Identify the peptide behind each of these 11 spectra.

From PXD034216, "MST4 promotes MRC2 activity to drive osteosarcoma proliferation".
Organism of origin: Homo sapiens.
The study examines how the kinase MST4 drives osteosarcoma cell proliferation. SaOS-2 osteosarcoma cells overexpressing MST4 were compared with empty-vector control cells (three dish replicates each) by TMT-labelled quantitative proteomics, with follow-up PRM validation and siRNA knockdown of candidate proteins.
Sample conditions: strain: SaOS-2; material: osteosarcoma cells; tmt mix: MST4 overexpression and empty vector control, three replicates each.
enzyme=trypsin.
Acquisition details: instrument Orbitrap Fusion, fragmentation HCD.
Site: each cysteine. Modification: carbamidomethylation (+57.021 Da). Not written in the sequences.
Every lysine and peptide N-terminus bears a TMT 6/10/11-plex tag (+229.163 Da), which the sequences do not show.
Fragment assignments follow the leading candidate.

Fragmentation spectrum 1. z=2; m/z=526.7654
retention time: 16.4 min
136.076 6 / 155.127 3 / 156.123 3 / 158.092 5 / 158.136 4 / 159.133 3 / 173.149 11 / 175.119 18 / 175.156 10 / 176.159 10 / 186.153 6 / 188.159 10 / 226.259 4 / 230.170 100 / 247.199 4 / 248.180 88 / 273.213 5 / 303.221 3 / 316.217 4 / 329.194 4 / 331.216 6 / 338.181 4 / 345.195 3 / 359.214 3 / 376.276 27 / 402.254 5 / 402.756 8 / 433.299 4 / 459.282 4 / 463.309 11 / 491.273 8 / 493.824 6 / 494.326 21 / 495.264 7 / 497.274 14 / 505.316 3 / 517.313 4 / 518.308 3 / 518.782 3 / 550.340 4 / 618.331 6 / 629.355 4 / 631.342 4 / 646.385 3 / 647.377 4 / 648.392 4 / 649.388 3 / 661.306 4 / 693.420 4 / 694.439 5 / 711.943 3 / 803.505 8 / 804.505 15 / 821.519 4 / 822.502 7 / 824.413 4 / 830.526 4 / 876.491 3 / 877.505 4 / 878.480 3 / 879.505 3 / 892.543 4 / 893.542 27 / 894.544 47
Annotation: 230.170 tag ion | 175.119 y1 | 331.216 b1 | 618.331 b4 | 402.254 b2 | 158.092 y1-NH3 | 303.221 a1
Sequence: TASEMER (good)
Modifications: only the fixed ones | Precursor mass error: -0.8 ppm | Share of listed intensity explained: 23% | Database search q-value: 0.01 | Source protein: Activating molecule in BECN1-regulated autophagy protein 1 (AMBRA1, Q9C0C7) | Position in protein: 176-182

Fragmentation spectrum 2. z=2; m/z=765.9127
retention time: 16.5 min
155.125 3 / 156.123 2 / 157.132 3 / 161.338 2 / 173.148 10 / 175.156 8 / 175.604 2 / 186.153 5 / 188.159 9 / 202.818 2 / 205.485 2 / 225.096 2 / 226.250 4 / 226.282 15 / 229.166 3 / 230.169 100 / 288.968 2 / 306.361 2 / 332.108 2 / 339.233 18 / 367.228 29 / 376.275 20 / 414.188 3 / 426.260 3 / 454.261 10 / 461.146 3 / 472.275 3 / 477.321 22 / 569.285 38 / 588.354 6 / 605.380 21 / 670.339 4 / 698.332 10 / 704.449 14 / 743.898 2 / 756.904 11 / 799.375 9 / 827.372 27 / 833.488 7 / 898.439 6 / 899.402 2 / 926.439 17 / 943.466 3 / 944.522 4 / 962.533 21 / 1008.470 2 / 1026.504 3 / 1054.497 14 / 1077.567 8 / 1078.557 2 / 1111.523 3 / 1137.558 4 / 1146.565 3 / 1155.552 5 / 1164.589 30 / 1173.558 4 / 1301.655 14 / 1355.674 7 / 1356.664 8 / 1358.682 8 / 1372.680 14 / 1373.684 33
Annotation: 230.169 tag ion | 569.285 b3 | 1164.589 y8 | 367.228 b1 | 827.372 b5 | 477.321 y2 | 605.380 y3 | 962.533 y6 | 376.275 y1 | 339.233 a1 | 926.439 b6 | 704.449 y4 | 1054.497 b7 | 756.904 precursor-H2O++ | 698.332 b4 | 454.261 b2 | 799.375 a5 | 1077.567 y7 | 833.488 y5 | 588.354 y3-NH3 | 898.439 a6 | 1155.552 b8 | 944.522 y6-H2O | 414.188 b5++ | 1026.504 a7 | 426.260 a2 | 332.108 internal SDE
Sequence: HSDEEVQTK (firm)
Modifications: only the fixed ones | Precursor mass error: +1.1 ppm | Share of listed intensity explained: 70% | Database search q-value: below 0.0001 | Source protein: Nipped-B-like protein (NIPBL, Q6KC79) | Position in protein: 2183-2191

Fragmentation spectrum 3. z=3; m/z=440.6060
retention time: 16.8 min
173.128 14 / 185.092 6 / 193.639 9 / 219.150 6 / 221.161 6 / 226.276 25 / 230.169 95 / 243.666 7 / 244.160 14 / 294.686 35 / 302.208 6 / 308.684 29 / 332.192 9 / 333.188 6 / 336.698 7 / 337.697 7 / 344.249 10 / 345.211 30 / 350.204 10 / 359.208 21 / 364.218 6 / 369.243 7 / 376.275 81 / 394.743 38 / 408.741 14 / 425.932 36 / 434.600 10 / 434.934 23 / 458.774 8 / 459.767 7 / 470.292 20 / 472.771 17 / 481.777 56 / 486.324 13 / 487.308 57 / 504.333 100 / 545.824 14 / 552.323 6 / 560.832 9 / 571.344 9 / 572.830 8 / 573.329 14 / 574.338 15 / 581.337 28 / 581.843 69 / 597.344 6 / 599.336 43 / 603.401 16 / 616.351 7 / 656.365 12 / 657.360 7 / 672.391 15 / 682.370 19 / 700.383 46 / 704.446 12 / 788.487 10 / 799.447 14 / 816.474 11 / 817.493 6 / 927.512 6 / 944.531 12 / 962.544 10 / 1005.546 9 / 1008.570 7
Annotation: 504.333 y2 | 230.169 tag ion | 376.275 y1 | 487.308 y2-NH3 | 700.383 b4-NH3 | 599.336 b3-NH3 | 308.684 b3++ | 434.934 precursor-NH3+++ | 359.208 b4++ | 470.292 b2-NH3 | 472.771 b6++ | 603.401 y3 | 408.741 b5++ | 244.160 b2++ | 799.447 b5-NH3 | 486.324 y2-H2O | 704.446 y4 | 944.531 b6 | 816.474 b5 | 434.600 precursor-H2O+++ | 350.204 b4-H2O++ | 193.639 b1++ | 458.774 y6-H2O++ | 616.351 b3 | 927.512 b6-NH3 | 302.208 y3++
Sequence: RTETVQK (good)
Modifications: only the fixed ones | Precursor mass error: -1.0 ppm | Share of listed intensity explained: 54% | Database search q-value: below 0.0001 | Source protein: Chloride intracellular channel protein 1 (CLIC1, O00299) | Position in protein: 51-57

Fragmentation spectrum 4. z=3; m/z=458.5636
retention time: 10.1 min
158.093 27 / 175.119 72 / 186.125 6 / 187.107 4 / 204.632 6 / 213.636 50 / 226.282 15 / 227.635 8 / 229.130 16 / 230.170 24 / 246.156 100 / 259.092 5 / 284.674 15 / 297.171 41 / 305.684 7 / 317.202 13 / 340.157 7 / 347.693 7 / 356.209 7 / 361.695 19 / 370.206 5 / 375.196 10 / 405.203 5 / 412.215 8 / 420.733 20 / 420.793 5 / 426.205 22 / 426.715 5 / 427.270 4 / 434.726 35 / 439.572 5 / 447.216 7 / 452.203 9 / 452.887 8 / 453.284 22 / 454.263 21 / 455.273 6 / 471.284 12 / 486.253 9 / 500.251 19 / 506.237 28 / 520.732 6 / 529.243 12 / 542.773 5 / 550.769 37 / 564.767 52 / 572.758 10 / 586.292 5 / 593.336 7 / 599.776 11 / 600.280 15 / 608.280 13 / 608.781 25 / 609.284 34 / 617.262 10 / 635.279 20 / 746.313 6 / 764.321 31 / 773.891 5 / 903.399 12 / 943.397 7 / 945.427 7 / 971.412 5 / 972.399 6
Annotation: 246.156 y2 | 175.119 y1 | 564.767 b7++ | 297.171 b3-NH3++ | 434.726 b5++ | 764.321 y6 | 506.237 y4 | 158.093 y1-NH3 | 230.170 tag ion | 454.263 b2 | 635.279 y5 | 361.695 b4-NH3++ | 500.251 b6++ | 229.130 y2-NH3 | 600.280 b8++ | 317.202 b1 | 529.243 y8++ | 903.399 y7-NH3 | 375.196 y3 | 617.262 y5-H2O | 452.203 y7-NH3++ | 227.635 b2++ | 452.887 precursor-NH3+++ | 593.336 b3-NH3 | 305.684 b3++ | 746.313 y6-H2O | 520.732 y8-NH3++ | 370.206 b4++ | 259.092 internal EE
Sequence: SHREEMEAR (firm)
Modifications: only the fixed ones | Precursor mass error: -2.2 ppm | Share of listed intensity explained: 60% | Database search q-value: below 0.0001 | Source protein: Isoform 2 of Core-binding factor subunit beta (CBFB, Q13951-2) | Position in protein: 159-167

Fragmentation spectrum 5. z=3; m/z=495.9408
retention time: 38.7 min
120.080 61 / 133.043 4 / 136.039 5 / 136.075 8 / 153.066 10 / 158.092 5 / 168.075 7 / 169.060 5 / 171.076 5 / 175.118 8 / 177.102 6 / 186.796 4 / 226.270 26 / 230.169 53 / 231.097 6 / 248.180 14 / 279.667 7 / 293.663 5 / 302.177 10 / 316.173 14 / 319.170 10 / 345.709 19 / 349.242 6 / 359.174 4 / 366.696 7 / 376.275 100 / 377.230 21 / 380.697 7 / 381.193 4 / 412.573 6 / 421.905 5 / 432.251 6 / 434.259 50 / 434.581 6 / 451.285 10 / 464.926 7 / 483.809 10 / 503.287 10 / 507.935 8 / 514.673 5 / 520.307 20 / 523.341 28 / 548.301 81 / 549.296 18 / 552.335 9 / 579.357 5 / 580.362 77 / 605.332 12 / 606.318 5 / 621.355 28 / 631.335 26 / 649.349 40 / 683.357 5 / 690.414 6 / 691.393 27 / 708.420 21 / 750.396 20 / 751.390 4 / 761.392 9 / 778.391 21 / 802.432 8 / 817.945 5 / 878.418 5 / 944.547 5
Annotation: 376.275 y1 | 548.301 b3 | 580.362 y3 | 120.080 immonium F | 230.169 tag ion | 434.259 b2 | 649.349 b4 | 621.355 a4 | 523.341 y2 | 691.393 y4-NH3 | 631.335 b4-H2O | 778.391 b5 | 708.420 y4 | 750.396 a5 | 520.307 a3 | 690.414 y4-H2O | 349.242 a1 | 231.097 internal TE
Sequence: FGNTEQGFK (firm)
Modifications: only the fixed ones | Precursor mass error: -1.6 ppm | Share of listed intensity explained: 64% | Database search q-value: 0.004 | Source protein: E3 SUMO-protein ligase RanBP2 (RANBP2, P49792) | Position in protein: 1852-1860

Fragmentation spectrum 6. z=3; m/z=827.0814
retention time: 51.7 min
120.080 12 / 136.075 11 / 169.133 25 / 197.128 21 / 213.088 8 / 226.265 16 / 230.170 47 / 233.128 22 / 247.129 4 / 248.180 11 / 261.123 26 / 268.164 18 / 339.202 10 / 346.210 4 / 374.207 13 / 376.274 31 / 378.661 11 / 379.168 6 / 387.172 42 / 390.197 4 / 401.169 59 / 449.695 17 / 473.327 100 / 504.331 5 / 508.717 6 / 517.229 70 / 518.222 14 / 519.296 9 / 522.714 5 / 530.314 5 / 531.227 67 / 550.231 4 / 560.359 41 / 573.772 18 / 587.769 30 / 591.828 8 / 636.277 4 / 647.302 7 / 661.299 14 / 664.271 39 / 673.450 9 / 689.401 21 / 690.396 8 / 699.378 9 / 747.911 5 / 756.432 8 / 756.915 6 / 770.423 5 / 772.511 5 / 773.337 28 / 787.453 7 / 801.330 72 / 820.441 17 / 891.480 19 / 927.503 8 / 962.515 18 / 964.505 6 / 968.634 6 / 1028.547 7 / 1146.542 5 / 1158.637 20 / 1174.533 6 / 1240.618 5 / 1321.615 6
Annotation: 473.327 y2 | 801.330 b4 | 531.227 b6++ | 401.169 b4++ | 230.170 tag ion | 560.359 y3 | 664.271 b3 | 376.274 y1 | 587.769 b7++ | 773.337 a4 | 261.123 internal PY | 169.133 internal PV-CO | 233.128 internal PY-CO | 689.401 y4 | 197.128 internal PV | 1158.637 y9 | 891.480 y6 | 962.515 y7 | 268.164 internal PVA | 820.441 y5 | 449.695 b5++ | 661.299 b8++ | 374.207 internal PYL | 120.080 immonium F | 136.075 immonium Y | 339.202 internal PVAA | 1174.533 b7 | 1146.542 a7 | 522.714 b6-NH3++ | 550.231 b2 | 390.197 b1 | 636.277 a3
Sequence: CCNHPYLFPVAAMESPK (firm)
Modifications: only the fixed ones | Precursor mass error: -1.6 ppm | Share of listed intensity explained: 71% | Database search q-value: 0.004 | Source protein: Chromodomain-helicase-DNA-binding protein 3 (CHD3, Q12873) | Position in protein: 1028-1044

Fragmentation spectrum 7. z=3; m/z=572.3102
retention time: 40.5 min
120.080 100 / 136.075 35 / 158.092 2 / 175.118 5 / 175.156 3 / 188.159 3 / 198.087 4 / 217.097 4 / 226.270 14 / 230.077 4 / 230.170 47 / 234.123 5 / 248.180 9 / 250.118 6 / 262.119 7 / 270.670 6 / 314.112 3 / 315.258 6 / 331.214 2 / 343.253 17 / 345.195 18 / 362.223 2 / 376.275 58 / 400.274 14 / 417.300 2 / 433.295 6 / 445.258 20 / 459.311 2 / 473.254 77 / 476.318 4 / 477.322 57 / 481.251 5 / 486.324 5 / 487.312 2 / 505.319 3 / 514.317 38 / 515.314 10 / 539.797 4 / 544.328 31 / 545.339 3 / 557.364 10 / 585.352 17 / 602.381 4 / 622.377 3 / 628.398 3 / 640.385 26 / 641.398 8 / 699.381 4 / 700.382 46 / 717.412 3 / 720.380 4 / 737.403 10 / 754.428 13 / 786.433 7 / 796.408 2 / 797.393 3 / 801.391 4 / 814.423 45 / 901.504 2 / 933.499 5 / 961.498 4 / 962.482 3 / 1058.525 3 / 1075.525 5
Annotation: 120.080 immonium F | 376.275 y1 | 477.322 y2 | 230.170 tag ion | 700.382 b5 | 814.423 b6 | 514.317 b3 | 136.075 immonium Y | 640.385 y3 | 343.253 b1 | 585.352 b4 | 400.274 b2 | 754.428 y4 | 737.403 y4-NH3 | 786.433 a6 | 262.119 internal NF | 315.258 a1 | 486.324 a3 | 234.123 internal NF-CO | 933.499 a7 | 1075.525 b8 | 961.498 b7 | 230.077 internal DN | 797.393 b6-NH3 | 622.377 y3-H2O | 901.504 y5 | 459.311 y2-H2O | 796.408 b6-H2O
Sequence: LGNADNFNYTK (firm)
Modifications: only the fixed ones | Precursor mass error: -0.2 ppm | Share of listed intensity explained: 67% | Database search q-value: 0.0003 | Source protein: Unconventional myosin-Va (MYO5A, Q9Y4I1) | Position in protein: 279-289

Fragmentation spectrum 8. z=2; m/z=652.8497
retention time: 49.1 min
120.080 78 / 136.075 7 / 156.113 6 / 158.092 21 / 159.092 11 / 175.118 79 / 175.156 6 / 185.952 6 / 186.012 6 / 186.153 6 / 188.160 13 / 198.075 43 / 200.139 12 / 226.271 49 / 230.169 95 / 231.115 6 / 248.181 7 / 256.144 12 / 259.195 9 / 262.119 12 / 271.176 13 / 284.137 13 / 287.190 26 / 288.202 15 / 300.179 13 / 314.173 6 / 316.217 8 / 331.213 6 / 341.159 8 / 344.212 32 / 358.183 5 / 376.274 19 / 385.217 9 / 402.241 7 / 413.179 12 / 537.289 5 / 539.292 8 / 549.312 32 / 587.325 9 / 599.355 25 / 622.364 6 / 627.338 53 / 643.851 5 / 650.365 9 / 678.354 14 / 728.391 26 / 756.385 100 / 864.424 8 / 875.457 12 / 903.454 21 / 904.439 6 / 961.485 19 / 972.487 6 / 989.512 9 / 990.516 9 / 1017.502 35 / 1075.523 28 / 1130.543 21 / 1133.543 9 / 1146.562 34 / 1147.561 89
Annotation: 756.385 b5 | 230.169 tag ion | 175.118 y1 | 120.080 immonium F | 627.338 b4 | 1017.502 b7 | 549.312 y4 | 344.212 b2 | 287.190 b1 | 728.391 a5 | 903.454 b6 | 158.092 y1-NH3 | 961.485 y7 | 288.202 y2 | 678.354 y5 | 271.176 y2-NH3 | 284.137 internal PW | 256.144 internal PW-CO | 262.119 internal FN | 875.457 a6 | 413.179 internal PWE | 159.092 immonium W | 259.195 a1 | 385.217 y3-NH3 | 316.217 a2 | 341.159 internal GPW | 402.241 y3
Sequence: GGPWEFNLR (firm)
Modifications: only the fixed ones | Precursor mass error: -2.1 ppm | Share of listed intensity explained: 61% | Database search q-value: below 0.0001 | Source protein: Midasin (MDN1, Q9NU22) | Position in protein: 1941-1949

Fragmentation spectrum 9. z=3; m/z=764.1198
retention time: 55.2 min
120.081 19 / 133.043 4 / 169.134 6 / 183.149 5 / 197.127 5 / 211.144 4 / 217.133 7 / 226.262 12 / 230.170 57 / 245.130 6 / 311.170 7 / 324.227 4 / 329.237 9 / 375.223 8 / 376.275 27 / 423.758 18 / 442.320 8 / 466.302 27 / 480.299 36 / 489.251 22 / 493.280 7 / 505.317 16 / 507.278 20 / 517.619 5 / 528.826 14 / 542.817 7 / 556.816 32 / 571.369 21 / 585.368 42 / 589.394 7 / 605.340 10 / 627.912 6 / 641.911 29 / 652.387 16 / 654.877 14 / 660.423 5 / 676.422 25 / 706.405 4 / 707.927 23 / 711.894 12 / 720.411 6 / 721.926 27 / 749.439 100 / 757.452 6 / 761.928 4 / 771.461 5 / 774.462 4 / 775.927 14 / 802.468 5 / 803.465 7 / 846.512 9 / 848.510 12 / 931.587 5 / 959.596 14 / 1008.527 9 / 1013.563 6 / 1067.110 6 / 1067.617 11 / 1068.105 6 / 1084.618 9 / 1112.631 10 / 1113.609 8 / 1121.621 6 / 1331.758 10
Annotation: 749.439 y4 | 230.170 tag ion | 585.368 b7++ | 480.299 b5++ | 641.911 b8++ | 721.926 b9++ | 376.275 y1 | 489.251 b3 | 120.081 immonium F | 423.758 b4++ | 505.317 y2 | 652.387 y3 | 528.826 b6++ | 959.596 b5 | 848.510 y5 | 1331.758 y9 | 846.512 b4 | 375.223 y4++ | 217.133 internal PF-CO | 169.134 internal VP-CO | 1121.621 y7 | 245.130 internal PF | 771.461 b10++ | 197.127 internal VP | 183.149 internal IP-CO | 133.043 immonium C(cam) | 324.227 internal IPL | 211.144 internal IP
Sequence: SGDKIPLLCVPFEK (firm)
Modifications: only the fixed ones | Precursor mass error: +0.0 ppm | Share of listed intensity explained: 58% | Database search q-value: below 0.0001 | Source protein: Trafficking protein particle complex subunit 9 (TRAPPC9, Q96Q05) | Position in protein: 171-184

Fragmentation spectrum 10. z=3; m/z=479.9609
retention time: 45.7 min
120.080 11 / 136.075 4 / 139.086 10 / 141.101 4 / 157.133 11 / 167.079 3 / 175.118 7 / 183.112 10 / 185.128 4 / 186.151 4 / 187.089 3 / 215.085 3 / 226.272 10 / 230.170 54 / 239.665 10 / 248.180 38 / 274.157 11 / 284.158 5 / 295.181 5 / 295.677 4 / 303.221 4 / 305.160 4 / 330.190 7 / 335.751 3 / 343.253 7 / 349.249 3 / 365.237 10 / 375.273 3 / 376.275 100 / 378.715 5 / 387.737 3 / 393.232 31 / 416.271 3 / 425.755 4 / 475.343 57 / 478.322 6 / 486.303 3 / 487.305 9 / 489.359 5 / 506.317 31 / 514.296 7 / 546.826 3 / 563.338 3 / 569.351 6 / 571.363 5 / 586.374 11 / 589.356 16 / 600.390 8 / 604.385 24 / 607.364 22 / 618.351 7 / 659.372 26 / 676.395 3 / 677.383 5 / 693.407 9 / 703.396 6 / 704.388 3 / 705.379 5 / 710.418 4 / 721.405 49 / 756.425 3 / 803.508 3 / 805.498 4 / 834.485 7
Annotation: 376.275 y1 | 475.343 y2 | 230.170 tag ion | 721.405 b4 | 506.317 b2 | 393.232 b1 | 604.385 y3 | 607.364 b3 | 589.356 b3-H2O | 586.374 y3-H2O | 365.237 a1 | 693.407 a4 | 834.485 b5 | 478.322 a2 | 703.396 b4-H2O | 136.075 immonium Y
Sequence: YITNLEVK (good)
Modifications: only the fixed ones | Precursor mass error: -2.5 ppm | Share of listed intensity explained: 58% | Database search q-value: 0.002

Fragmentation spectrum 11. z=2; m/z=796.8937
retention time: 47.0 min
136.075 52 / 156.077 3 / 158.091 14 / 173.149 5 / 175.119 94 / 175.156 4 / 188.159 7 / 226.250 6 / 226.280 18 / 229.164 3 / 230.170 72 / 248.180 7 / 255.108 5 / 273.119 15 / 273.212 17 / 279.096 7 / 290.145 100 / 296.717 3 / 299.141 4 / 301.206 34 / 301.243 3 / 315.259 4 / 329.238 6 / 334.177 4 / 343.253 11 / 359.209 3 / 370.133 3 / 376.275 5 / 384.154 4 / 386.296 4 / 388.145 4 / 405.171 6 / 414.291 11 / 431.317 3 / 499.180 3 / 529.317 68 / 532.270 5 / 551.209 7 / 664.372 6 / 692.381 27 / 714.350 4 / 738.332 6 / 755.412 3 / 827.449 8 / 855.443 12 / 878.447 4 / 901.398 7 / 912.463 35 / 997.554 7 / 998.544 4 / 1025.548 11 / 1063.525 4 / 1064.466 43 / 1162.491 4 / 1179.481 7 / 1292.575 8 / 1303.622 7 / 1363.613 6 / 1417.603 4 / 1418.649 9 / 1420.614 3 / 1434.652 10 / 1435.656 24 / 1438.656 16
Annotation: 290.145 y2 | 175.119 y1 | 230.170 tag ion | 529.317 b3 | 136.075 immonium Y | 1064.466 y8 | 912.463 b6 | 301.206 b1 | 692.381 b4 | 273.212 a1 | 273.119 y2-NH3 | 158.091 y1-NH3 | 855.443 b5 | 1025.548 b7 | 414.291 b2 | 1292.575 y10 | 827.449 a5 | 997.554 a7 | 1179.481 y9 | 901.398 y7 | 279.096 internal DY | 551.209 y4-NH3 | 405.171 y3 | 384.154 internal YYG | 386.296 a2 | 388.145 y3-NH3 | 334.177 internal YGL | 499.180 internal DYYG
Sequence: ALDYYGLYDDR (firm)
Modifications: only the fixed ones | Precursor mass error: +0.5 ppm | Share of listed intensity explained: 75% | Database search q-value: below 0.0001 | Source protein: Putative RNA-binding protein 15B (RBM15B, Q8NDT2) | Position in protein: 303-313